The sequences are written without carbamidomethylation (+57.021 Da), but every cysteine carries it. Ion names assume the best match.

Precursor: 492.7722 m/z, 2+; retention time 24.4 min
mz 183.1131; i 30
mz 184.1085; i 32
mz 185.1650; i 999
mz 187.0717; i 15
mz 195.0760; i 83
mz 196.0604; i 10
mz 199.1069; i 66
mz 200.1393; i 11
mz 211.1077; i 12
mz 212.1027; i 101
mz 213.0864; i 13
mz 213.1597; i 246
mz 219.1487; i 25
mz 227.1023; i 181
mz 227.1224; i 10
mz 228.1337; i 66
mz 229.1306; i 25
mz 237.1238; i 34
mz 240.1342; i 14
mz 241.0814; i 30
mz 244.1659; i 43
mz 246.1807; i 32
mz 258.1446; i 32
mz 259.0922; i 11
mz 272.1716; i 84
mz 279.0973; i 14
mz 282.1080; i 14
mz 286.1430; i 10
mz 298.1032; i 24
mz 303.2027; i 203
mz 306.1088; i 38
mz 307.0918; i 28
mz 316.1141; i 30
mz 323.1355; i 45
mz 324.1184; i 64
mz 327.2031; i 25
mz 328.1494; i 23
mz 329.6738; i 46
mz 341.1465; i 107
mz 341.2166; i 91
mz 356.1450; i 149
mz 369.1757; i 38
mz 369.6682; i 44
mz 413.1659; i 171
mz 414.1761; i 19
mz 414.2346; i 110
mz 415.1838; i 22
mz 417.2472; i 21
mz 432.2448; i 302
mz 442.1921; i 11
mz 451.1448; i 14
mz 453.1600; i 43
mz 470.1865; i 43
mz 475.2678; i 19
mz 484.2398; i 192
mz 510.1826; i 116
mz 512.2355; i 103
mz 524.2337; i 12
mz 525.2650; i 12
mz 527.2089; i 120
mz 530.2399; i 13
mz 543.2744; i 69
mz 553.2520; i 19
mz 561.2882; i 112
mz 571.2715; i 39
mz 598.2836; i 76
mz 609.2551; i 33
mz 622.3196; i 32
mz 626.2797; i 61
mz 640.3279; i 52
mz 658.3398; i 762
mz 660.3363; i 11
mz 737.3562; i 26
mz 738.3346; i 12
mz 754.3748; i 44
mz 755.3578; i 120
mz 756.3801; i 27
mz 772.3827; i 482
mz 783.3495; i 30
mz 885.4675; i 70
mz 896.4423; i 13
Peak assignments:
246.18 y2 +VK
303.20 y3 +G
432.24 y4 +E
561.29 y5 +E
658.34 y6 +P
329.67 y6(2+)
772.38 y7 +N
885.47 y8 +I
213.16 b2 +VI
327.20 b3 +N
414.23 y4-H2O
543.27 y5-H2O
640.33 y6-H2O
754.37 y7-H2O
755.36 y7-NH3
185.17 a2
184.11 internal NP-CO
187.07 internal EG
199.11 internal PE-CO
200.14 internal IN-CO
212.10 internal NP
227.10 internal PE
228.13 internal IN
241.08 internal EE-H2O
259.09 internal EE
298.10 internal EEG-H2O
316.11 internal EEG
323.14 internal NPE-H2O
341.15 internal NPE
356.15 internal PEE
413.17 internal PEEG
415.18 internal EEGV
470.19 internal NPEE
512.24 internal PEEGV
Top candidate: VINPEEGVK, probability 99%
Modifications: none; Formula: C43H73N11O15; Cleavages seen: 7 of 8; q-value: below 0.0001; Organism: Leishmania mexicana; Precursor neutral mass: 983.530 Da

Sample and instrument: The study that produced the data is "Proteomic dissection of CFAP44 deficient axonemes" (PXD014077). The sample was sourced from Leishmania mexicana MHOM/GT/2001/U1103. The sample: strain: MHOM/GT/2001/U1103 Cas9 T7; material: flagellar skeletons (axonemes) of promastigotes; genotype: parental (Cas9 T7); extract: detergent- and salt-insoluble flagellar skeleton fraction. The protein sample was treated with trypsin for digestion. Spectra were recorded on Q Exactive using HCD fragmentation.